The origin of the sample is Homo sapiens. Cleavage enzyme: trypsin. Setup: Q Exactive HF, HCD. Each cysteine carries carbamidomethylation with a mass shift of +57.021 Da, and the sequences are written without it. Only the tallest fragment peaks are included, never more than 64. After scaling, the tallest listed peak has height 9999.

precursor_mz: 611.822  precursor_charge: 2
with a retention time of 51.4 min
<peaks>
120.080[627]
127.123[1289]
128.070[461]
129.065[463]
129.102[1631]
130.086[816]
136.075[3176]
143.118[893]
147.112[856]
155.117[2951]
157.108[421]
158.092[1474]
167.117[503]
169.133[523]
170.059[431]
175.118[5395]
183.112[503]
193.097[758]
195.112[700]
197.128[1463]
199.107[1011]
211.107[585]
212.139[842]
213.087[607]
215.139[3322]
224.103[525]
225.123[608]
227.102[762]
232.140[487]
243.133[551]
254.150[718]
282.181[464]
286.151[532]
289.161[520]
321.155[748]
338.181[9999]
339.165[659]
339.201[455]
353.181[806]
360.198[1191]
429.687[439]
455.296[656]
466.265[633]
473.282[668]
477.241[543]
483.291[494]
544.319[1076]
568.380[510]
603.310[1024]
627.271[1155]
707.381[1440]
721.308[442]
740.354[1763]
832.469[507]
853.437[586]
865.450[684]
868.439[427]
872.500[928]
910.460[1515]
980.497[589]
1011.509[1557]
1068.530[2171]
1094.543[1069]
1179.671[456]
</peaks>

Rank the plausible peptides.
* [Delta:H(2)C(2)]-KGTGLLSSDYR [90%]

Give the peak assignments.
- 127.123: a1
- 136.075: Imm-Y
- 155.117: b1
- 157.108: y1-H2O
- 158.092: y1-NH3
- 175.118: y1
- 195.112: b2-NH3
- 212.139: b2
- 321.155: y2-NH3
- 338.181: y2
- 353.181: b4-NH3
- 455.296: a5
- 466.265: b5-NH3
- 483.291: b5
- 603.310: p-NH3 2+
- 627.271: y5
- 740.354: y6
- 853.437: y7
- 868.439: b9-NH3
- 910.460: y8
- 1011.509: y9
- 1068.530: y10

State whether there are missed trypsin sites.
The count is 1, after K1.

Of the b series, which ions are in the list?
b1, b2 and b5.

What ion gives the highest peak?
It is y2 at m/z 338.181: the last 2 residues (YR), charge 1+.